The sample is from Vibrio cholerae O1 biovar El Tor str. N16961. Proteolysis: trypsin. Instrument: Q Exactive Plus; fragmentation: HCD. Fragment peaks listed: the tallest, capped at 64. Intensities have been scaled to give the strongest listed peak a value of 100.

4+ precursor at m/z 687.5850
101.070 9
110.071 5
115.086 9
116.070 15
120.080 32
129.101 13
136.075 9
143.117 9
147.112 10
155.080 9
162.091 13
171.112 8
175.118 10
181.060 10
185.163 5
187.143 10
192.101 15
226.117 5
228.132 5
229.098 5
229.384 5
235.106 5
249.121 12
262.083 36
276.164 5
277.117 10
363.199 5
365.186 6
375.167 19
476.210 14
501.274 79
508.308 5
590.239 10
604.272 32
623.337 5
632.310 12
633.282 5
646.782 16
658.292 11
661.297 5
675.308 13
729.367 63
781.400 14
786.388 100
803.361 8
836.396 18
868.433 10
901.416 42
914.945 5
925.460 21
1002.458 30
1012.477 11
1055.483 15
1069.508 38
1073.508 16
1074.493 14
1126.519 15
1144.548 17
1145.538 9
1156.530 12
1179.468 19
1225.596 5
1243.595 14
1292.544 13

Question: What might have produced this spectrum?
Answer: NM[Oxidation]ITGAAQM[Oxidation]DGGILVVAATDGPMPQTR
Estimated probability: 99%
Lower-ranked matches: none in contention

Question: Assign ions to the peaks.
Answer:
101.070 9 immonium Q
110.071 5 n/a
115.086 9 n/a
116.070 15 n/a
120.080 32 n/a
129.101 13 n/a
136.075 9 n/a
143.117 9 int(GI-CO)
147.112 10 n/a
155.080 9 int(GP)
162.091 13 n/a
171.112 8 int(GI)
175.118 10 y1
181.060 10 n/a
185.163 5 n/a
187.143 10 n/a
192.101 15 n/a
226.117 5 int(PQ)
228.132 5 int(GGI)
229.098 5 int(PM)
229.384 5 n/a
235.106 5 n/a
249.121 12 n/a
262.083 36 b2
276.164 5 y2
277.117 10 n/a
363.199 5 n/a
365.186 6 y6++
375.167 19 b3
476.210 14 b4
501.274 79 y4
508.308 5 n/a
590.239 10 n/a
604.272 32 b6
623.337 5 n/a
632.310 12 y5
633.282 5 n/a
646.782 16 n/a
658.292 11 n/a
661.297 5 n/a
675.308 13 b7
729.367 63 y6
781.400 14 n/a
786.388 100 y7
803.361 8 b8
836.396 18 n/a
868.433 10 n/a
901.416 42 y8
914.945 5 n/a
925.460 21 n/a
1002.458 30 y9
1012.477 11 n/a
1055.483 15 y10-H2O
1069.508 38 n/a
1073.508 16 y10
1074.493 14 n/a
1126.519 15 y11-H2O
1144.548 17 n/a
1145.538 9 n/a
1156.530 12 n/a
1179.468 19 b12
1225.596 5 y12-H2O
1243.595 14 y12
1292.544 13 b13

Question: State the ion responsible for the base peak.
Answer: The ion y7 accounts for m/z 786.388: the last 7 residues (GPMPQTR), charge 1+.